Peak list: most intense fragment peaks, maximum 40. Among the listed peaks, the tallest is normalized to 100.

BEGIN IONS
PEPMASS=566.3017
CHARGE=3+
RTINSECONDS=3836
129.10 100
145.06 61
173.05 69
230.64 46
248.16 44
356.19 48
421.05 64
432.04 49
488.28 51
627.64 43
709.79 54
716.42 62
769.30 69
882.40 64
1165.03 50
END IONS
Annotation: 248.16: y2; 716.42: y6; 173.05: b2; 769.30: b8; 129.10: y1-H2O; 145.06: a2; 356.19: int. NQL
Candidates: {"DGTGVHDSIVNQLLTK": "good"}
Mods: none
Chemical formula: C72H121N21O26
Calculated monoisotopic mass: 1695.8792 Da
Precursor error: +2.4 ppm
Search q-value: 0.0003
Residues the ladder does not order: D1-G2, T3-S8, I9-V10, N11-L14, T15-K16

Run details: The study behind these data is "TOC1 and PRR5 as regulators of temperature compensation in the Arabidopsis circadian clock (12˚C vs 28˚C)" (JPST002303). The sample was taken from Arabidopsis thaliana. Cleavage enzyme: trypsin. Spectra from Orbitrap Exploris 480, fragmentation method HCD.